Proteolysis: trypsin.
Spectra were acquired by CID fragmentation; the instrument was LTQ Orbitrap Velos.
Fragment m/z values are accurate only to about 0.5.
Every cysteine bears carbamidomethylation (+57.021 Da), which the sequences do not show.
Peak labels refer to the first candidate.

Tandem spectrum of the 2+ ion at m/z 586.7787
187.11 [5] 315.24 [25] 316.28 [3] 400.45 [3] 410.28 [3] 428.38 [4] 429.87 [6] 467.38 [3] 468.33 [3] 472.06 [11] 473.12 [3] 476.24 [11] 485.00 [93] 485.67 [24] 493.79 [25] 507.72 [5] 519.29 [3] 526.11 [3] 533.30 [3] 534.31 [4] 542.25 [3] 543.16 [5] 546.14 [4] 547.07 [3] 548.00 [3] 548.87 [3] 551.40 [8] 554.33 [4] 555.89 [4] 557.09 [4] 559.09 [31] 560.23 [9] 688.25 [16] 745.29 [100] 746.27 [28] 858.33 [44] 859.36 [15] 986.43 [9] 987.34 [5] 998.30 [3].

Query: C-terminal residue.
Arginine (R).

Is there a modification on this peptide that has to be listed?
None.

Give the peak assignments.
- y3+, 472.06
- y4+, 559.09
- y5+, 688.25
- y6+, 745.29
- y7+, 858.33
- y7++, 429.87
- y8+, 986.43
- y8++, 493.79
- y9++, 543.16
- b2+, 187.11
- b3+, 315.24
- b4+, 428.38
- b9+, 998.30
- y4-NH3+, 542.25
- b4-H2O+, 410.28
- b5-H2O+, 467.38
- b5+ or y8-H2O++, 485.00
- y3+ 13C, 473.12
- y4+ 13C, 560.23
- y6+ 13C, 746.27
- y7+ 13C, 859.36
- y8+ 13C, 987.34

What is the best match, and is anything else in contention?
SVQIGESCHR
Conf.: very strong